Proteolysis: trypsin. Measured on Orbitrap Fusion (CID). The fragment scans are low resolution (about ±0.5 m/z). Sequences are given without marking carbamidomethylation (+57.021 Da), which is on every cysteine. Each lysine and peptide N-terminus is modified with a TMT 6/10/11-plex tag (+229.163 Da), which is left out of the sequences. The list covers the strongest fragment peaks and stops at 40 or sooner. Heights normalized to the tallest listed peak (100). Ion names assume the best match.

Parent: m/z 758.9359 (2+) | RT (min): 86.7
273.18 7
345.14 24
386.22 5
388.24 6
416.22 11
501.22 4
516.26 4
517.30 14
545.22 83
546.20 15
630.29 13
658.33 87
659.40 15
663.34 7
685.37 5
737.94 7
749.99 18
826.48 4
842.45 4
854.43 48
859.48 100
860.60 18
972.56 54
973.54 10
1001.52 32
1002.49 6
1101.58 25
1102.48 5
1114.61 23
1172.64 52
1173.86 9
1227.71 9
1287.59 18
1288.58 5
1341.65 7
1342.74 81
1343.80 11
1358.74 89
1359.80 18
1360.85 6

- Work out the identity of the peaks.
  516.26  y4
663.34  y5 +F
859.48  y7 +PV
972.56  y8 +I
1101.58  y9 +E
1172.64  y10 +A
345.14  b1 +D
416.22  b2 +A
545.22  b3 +E
658.33  b4 +I
854.43  b6 +PV
1001.52  b7 +F
1114.61  b8 +L
1227.71  b9 +L
1342.74  b10 +D
273.18  y2-NH3
386.22  y3-NH3
842.45  y7-NH3
388.24  a2
517.30  a3
630.29  a4
826.48  a6
749.99  p-H2O 2+
546.20  b3 isotope
659.40  b4 isotope
860.60  y7 isotope
973.54  y8 isotope
1002.49  b7 isotope
1102.48  y9 isotope
1343.80  b10 isotope

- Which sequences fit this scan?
  DAEIPVFLLDR (0.99)

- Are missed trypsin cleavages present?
  No, none.

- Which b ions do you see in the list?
  b1, b2, b3, b4, b6, b7, b8, b9 and b10.

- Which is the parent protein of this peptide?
  Galactofuranose-binding protein YtfQ (ytfQ, P39325), residues 102 to 112.

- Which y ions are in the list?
  y4, y5, y7, y8, y9 and y10.